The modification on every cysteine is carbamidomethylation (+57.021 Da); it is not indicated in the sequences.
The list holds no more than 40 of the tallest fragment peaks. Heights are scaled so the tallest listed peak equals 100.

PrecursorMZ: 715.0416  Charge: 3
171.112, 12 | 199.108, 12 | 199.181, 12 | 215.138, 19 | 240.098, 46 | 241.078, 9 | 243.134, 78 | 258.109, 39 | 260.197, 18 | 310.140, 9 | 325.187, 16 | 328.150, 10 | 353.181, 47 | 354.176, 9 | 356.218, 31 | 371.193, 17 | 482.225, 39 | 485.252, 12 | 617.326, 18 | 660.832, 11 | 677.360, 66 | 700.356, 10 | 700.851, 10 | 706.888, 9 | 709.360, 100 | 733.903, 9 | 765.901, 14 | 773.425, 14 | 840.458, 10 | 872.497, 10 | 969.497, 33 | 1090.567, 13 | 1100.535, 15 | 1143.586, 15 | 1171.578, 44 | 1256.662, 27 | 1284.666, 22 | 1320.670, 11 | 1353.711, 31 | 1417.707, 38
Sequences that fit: {"EQLELIPTEAM[Oxidation]VRPGQTSK": "firm, 99%"}
Molecular formula: C91H155N25O32S; Calculated monoisotopic mass: 2142.0991 Da; Mass error: +1.8 ppm; Cleavages seen: 9 of 18; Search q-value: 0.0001; Order not shown by the fragments: E1-Q2, E4-L5, T8-E9, A10-M11, P14-K19
Identified fragments:
- 171.112: internal PT-CO
- 199.108: internal PT
- 215.138: internal LE-CO
- 240.098: b2-H2O
- 243.134: internal LE
- 258.109: b2
- 310.140: internal PTE-H2O
- 328.150: internal PTE
- 353.181: b3-H2O
- 356.218: internal LEL
- 371.193: b3
- 482.225: b4-H2O
- 617.326: y6
- 660.832: y12++
- 677.360: y13-CH4SO++
- 700.356: y13-H2O++
- 700.851: y13-NH3++
- 709.360: y13++
- 733.903: y14-CH4SO++
- 765.901: y14++
- 773.425: y7
- 872.497: y8
- 1090.567: y10
- 1256.662: y12-CH4SO
- 1320.670: y12
- 1353.711: y13-CH4SO
- 1417.707: y13

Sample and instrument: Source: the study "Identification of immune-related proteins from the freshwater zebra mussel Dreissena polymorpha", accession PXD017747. Sample: Dreissena polymorpha. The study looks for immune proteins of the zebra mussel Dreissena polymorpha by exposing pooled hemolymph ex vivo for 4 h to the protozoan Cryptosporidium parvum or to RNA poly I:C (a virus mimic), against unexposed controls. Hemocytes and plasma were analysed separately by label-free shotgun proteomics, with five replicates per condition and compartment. The protease here was trypsin. Spectra from Q Exactive HF.